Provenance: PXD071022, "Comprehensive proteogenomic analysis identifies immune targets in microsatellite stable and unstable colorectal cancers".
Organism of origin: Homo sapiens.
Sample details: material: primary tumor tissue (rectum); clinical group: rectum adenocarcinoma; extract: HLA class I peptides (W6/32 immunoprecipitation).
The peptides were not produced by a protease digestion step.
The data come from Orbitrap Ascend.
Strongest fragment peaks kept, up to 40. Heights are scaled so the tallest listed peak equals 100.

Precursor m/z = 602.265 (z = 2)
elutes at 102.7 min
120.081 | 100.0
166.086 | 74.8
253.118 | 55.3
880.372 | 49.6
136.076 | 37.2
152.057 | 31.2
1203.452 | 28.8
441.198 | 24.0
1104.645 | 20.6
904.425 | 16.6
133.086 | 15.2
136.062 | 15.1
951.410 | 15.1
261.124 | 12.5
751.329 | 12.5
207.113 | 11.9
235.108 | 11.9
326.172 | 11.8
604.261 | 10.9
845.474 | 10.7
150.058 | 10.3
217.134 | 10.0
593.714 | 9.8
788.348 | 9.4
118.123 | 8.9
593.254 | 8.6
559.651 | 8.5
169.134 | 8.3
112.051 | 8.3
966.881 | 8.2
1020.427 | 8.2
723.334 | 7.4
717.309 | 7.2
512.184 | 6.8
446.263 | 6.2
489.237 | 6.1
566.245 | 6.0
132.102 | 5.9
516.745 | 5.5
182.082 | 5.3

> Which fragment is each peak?
120.08: imm(F), 136.08: imm(Y), 166.09: y1, 235.11: y2-H2O, 253.12: y2, 261.12: b2, 326.17: internal-PVE, 441.20: internal-PVED, 489.24: b4, 593.25: precursor-H2O²⁺, 604.26: b5, 717.31: internal-PVEDFE, 723.33: a6, 751.33: b6, 880.37: b7, 951.41: b8, 1020.43: b9-H2O

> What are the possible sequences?
YPVEDFEASF
Probability correct: 99%

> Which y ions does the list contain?
y1 and y2.

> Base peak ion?
The ion at m/z 120.081 is imm(F), corresponding to the immonium ion of phenylalanine.